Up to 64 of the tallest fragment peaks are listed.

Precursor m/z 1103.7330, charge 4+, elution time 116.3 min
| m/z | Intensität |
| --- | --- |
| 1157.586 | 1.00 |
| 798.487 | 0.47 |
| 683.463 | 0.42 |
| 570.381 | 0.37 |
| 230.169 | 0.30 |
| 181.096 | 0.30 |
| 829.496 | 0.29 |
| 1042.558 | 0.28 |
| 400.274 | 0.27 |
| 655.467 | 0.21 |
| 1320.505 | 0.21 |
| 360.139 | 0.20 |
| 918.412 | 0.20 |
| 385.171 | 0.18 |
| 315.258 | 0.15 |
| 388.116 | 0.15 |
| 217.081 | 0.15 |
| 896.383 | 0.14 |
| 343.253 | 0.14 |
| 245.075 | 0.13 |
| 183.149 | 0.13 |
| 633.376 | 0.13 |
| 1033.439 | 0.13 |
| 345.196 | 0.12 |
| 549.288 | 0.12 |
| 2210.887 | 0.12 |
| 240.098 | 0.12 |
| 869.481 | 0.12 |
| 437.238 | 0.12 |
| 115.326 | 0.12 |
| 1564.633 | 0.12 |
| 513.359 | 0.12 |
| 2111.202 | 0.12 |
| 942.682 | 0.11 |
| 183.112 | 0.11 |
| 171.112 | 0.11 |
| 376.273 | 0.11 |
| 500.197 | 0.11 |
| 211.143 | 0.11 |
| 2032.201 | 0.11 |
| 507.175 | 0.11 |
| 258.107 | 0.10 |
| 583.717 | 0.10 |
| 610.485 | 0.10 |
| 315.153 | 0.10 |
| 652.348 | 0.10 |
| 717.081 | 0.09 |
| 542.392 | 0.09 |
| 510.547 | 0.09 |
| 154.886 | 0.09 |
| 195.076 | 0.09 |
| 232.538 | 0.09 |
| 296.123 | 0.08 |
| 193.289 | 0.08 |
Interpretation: [+229.1629]-LGLGIDEDDPTADDTSAAVTEEM[+15.9949]PPLEGDDDTSRM[+15.9949]EEVD - 60%; else other - 40%
Peak assignments:
230.17	intact tag
315.26	a1
343.25	b1
360.14	int TEE
385.17	int DPTA
400.27	b2
437.24	int PPLE
500.20	int PTADD
507.18	int TEEM[+15.9949]
513.36	b3
570.38	b4
655.47	a5
683.46	b5
798.49	b6
918.41	y8-CH4SO
1033.44	y9-CH4SO
1042.56	b8
1157.59	b9
1320.51	y12-CH4SO

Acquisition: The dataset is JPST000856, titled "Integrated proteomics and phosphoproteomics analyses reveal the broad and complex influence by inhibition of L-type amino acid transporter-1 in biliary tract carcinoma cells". The sample under study is from Homo sapiens. Experimental condition: strain: HuCCT1; material: biliary tract cancer cells; extract: whole proteome. The sample was digested using trypsin. The spectra were recorded on Q Exactive.